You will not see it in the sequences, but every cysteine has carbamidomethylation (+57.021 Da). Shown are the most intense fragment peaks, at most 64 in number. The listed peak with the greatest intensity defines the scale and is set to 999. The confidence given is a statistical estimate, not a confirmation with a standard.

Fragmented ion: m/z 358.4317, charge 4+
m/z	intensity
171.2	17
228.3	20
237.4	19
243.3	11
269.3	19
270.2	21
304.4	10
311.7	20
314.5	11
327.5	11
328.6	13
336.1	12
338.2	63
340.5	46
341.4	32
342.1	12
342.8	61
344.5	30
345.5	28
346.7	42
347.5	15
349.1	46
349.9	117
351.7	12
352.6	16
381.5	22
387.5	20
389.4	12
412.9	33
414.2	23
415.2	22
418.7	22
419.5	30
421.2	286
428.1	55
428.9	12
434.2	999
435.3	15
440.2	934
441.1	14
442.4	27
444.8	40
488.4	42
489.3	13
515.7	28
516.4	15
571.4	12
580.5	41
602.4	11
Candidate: IGTEM(+15.99)GHSEAVKR [confident]
Elemental formula: C58H99N19O21S
Calculated monoisotopic mass: 1429.6984 Da
Precursor mass error: -0.5 ppm
Intensity explained: 38%
Order not shown by the fragments: E4-M5, G6-R13
Fragment annotation:
171.2	17	unknown
228.3	20	unknown
237.4	19	unknown
243.3	11	unknown
269.3	19	unknown
270.2	21	unknown
304.4	10	unknown
311.7	20	unknown
314.5	11	unknown
327.5	11	unknown
328.6	13	unknown
336.1	12	unknown
338.2	63	unknown
340.5	46	unknown
341.4	32	unknown
342.1	12	unknown
342.8	61	unknown
344.5	30	unknown
345.5	28	unknown
346.7	42	unknown
347.5	15	unknown
349.1	46	unknown
349.9	117	unknown
351.7	12	unknown
352.6	16	unknown
381.5	22	unknown
387.5	20	unknown
389.4	12	unknown
412.9	33	unknown
414.2	23	unknown
415.2	22	unknown
418.7	22	unknown
419.5	30	unknown
421.2	286	y_11 3+
428.1	55	unknown
428.9	12	unknown
434.2	999	unknown
435.3	15	unknown
440.2	934	y_12 3+
441.1	14	unknown
442.4	27	y_8 2+
444.8	40	unknown
488.4	42	unknown
489.3	13	unknown
515.7	28	unknown
516.4	15	unknown
571.4	12	unknown
580.5	41	y_10 2+
602.4	11	unknown

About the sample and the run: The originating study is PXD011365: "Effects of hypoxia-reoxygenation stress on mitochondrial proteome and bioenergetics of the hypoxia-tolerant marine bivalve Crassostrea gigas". Sample from Magallana gigas. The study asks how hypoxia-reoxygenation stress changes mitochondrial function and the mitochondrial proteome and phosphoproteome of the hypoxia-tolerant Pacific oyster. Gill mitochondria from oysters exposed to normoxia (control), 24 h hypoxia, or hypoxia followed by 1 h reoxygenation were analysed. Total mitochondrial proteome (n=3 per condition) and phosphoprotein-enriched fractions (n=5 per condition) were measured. Experimental condition: material: gill mitochondria; extract: phosphoprotein-enriched mitochondrial proteins. Digest: trypsin. Fragment masses are of low resolution, good to about 0.5 m/z.